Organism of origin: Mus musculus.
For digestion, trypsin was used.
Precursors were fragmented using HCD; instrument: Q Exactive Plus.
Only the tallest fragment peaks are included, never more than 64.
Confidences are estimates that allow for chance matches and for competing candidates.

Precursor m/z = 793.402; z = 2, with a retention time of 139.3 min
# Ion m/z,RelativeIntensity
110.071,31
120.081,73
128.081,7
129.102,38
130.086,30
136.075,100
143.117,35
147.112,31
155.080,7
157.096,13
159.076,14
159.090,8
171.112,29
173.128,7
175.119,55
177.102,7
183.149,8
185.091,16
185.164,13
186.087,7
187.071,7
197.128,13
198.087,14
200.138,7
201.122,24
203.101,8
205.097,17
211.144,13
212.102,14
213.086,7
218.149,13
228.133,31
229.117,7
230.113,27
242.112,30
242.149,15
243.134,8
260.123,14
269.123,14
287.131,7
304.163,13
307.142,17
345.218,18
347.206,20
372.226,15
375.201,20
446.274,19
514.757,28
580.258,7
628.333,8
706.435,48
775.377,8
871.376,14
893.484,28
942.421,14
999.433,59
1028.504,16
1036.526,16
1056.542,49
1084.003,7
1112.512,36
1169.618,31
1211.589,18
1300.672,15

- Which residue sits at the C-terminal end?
  The residue is lysine (K).

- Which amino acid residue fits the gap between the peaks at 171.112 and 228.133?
  Delta = 57.021; match: glycine (G) (residue mass 57.021).

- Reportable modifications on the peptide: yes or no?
  Affirmative: carbamidomethylation on C11 and carbamidomethylation on C13.

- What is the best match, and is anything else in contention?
  * GLGFVLGAYQC[Carbamidomethyl]IC[Carbamidomethyl]K	good, 90%

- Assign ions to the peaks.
  immonium F 120.081, y_1-H2O 129.102, y_1-NH3 130.086, immonium Y 136.075, a_2 143.117, y_1 147.112, b_2 171.112, a_3 200.138, b_3 228.133, int(LGA) 242.149, int(GFV) 304.163, y_2 307.142, a_4 347.206, b_4 375.201, y_4 580.258, y_6 871.376, y_7 942.421, y_8 999.433, y_9 1112.512, y_10 1211.589

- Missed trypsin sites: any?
  No site was missed.

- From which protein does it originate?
  Metabotropic glycine receptor (Gpr158, Q8C419), residues 342 to 355.

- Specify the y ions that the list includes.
  y1, y2, y4, y6, y7, y8, y9 and y10.

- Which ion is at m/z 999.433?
  The signal at m/z 999.433 corresponds to y_8, namely the last 8 residues (GAYQCICK), charge 1+.